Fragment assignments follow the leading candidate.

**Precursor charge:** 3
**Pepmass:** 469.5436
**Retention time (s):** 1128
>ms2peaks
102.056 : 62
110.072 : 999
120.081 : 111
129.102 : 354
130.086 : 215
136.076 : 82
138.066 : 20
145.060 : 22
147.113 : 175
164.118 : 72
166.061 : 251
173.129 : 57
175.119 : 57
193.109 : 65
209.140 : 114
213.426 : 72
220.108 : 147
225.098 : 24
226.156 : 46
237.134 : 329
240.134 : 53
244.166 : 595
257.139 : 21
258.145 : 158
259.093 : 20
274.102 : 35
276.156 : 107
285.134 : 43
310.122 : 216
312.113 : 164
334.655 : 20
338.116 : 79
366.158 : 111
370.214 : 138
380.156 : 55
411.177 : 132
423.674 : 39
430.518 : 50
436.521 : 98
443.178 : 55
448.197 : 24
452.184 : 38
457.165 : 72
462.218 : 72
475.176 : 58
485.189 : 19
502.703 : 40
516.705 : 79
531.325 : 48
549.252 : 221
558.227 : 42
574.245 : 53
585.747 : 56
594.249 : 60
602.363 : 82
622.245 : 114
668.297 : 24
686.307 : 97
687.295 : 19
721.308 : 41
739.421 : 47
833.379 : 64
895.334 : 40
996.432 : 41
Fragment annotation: none
Match: unidentified
Precursor neutral mass: 1405.609 Da

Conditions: Sample source (organism): Dreissena polymorpha. Digested with trypsin. For these measurements the instrument was Q Exactive HF.